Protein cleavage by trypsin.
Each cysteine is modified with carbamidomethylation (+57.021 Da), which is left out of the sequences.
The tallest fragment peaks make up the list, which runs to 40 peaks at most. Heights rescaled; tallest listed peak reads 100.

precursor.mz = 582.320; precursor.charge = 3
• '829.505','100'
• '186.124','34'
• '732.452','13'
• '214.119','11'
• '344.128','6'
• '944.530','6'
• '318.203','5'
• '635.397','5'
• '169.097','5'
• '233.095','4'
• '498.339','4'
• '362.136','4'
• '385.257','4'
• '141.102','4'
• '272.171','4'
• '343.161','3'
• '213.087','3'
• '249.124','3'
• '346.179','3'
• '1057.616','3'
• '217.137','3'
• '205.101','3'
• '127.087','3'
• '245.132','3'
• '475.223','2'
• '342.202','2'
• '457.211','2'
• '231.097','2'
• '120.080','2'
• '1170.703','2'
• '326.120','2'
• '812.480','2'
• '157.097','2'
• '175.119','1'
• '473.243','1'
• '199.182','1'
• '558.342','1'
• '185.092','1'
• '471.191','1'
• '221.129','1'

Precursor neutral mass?
1743.938 Da; that is (m/z − 1.00728) times 3.

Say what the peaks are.
175.119	y1+
272.171	y2+
385.257	y3+
498.339	y4+
635.397	y5+
318.203	y5++
732.452	y6+
829.505	y7+
944.530	y8+
1057.616	y9+
1170.703	y10+
214.119	b2+
343.161	b3+
812.480	y7-NH3+
186.124	a2+
185.092	internal DP-CO
205.101	internal TM-CO
213.087	internal DP
217.137	internal ML-CO
231.097	internal ET
233.095	internal TM
245.132	internal ML
342.202	internal LLD
344.128	internal ETM-H2O
346.179	internal TML
362.136	internal ETM
473.243	internal MLLD
475.223	internal ETML
558.342	internal PPHIL

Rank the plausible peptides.
  NVETMLLDPPHILPR (99%)

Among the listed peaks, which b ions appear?
b2 and b3.

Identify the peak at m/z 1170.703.
What appears at m/z 1170.703 is y10+, namely the last 10 residues (LLDPPHILPR), charge 1+.

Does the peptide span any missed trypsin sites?
No.